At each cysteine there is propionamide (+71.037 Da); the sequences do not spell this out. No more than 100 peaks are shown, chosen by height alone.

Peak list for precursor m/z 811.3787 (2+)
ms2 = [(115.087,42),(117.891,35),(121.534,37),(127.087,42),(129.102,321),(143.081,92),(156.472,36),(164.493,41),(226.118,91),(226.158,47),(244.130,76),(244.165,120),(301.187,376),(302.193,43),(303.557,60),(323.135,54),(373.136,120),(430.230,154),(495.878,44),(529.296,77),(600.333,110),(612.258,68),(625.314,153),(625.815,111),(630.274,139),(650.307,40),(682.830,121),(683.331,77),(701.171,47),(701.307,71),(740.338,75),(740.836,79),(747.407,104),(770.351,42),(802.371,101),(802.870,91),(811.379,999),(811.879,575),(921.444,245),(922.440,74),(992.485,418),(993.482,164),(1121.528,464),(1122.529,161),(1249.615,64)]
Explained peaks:
244.165 → y2
301.187 → y3
430.230 → y4
529.296 → y5
600.333 → y6
747.407 → y7
921.444 → y8
992.485 → y9
1121.528 → y10
1249.615 → y11
625.314 → y11++
682.830 → y12++
740.338 → y13++
143.081 → b2
373.136 → b4
630.274 → b6
701.307 → b7
129.102 → y1-H2O
612.258 → b6-H2O
115.087 → a2
802.371 → p-H2O++
811.379 → p++
244.130 → int DK
302.193 → y3 isotope
625.815 → y11++ isotope
683.331 → y12++ isotope
740.836 → y13++ isotope
802.870 → p-H2O++ isotope
811.879 → p++ isotope
922.440 → y8 isotope
993.482 → y9 isotope
1122.529 → y10 isotope
Sequence: AADDKEACFAVEGPK, 0.99
Precursor error: -1.6 ppm | Bond coverage: 12 of 14 | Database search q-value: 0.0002 | From protein: Albumin (ALB, P02769) | Location: 583-597 | Protein's organism: Bos taurus | Neutral mass: 1620.743 Da | Termini: one end was not made by the enzyme | Order not shown by the fragments: P14-K15

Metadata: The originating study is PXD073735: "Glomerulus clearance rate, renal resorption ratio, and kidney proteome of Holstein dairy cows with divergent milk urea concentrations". In terms of species, the sample is from Bos taurus. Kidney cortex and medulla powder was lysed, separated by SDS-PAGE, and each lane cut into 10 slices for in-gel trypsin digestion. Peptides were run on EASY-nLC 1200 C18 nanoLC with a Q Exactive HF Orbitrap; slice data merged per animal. Sample conditions: strain: German Holstein; material: kidney cortex and medulla; medium: total mixed ration, 15% crude protein. The peptides come from proteins digested with trypsin. Spectra from Q Exactive HF.